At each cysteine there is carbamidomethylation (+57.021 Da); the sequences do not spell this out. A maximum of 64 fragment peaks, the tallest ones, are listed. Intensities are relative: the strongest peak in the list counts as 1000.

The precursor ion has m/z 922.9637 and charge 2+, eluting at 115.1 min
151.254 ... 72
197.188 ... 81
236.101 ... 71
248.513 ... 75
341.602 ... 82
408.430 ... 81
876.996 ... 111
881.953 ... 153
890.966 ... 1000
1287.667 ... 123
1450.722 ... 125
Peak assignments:
ion	m/z
b13	1287.667
b14 +Y	1450.722
parent-64^2+	890.966
Candidate: DRGVAGPLYSISAYTM(+15.99)K (60%)
Measured neutral mass: 1843.913 Da

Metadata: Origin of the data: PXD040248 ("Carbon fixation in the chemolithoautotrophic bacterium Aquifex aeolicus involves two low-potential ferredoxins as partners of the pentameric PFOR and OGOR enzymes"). Species of origin: Aquifex aeolicus. Sample conditions: strain: VF5; material: cells; medium: SME mineral medium with H2/CO2 and thiosulfate; time: late exponential phase; extract: soluble fraction. Proteins were digested with trypsin. How were the spectra acquired? On Q Exactive, using HCD.